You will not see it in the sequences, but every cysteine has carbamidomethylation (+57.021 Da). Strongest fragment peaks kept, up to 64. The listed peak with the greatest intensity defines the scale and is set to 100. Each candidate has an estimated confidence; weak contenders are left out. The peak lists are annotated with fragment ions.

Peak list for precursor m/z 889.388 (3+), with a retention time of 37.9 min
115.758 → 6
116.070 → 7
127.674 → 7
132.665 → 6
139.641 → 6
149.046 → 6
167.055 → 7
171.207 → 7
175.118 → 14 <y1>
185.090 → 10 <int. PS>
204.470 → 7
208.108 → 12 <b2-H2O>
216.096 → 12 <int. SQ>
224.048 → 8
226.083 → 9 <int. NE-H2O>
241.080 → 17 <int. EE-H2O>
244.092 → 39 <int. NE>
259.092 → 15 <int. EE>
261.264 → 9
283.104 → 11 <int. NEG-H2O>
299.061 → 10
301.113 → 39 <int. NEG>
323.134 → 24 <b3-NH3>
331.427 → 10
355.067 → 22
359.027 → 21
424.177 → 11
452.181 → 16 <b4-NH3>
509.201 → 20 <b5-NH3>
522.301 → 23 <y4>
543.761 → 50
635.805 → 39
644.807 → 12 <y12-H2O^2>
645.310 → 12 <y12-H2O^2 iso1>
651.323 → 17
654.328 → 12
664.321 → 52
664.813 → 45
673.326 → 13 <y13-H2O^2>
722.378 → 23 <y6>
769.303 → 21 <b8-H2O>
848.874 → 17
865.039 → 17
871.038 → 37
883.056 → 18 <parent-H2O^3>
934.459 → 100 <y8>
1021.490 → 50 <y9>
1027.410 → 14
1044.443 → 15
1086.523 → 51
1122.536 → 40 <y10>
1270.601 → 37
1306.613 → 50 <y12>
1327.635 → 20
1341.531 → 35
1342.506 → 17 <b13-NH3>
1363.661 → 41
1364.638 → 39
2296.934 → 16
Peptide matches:
  QPNEGSSSQEEEGPSTSPDAESLFR selected as M+1	very likely, 90%
PTMs: none | Formula: C108H165N31O48 | Calculated monoisotopic mass: 2664.1423 Da | Share of listed intensity explained: 47% | Backbone bonds with an ion: 7 of 24 | From protein: Melanoma-associated antigen 4 (MAGEA4, P43358) | Position in protein: 83-107

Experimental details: The sample comes from Homo sapiens. The proteins had been digested by trypsin. Fragmentation type: HCD.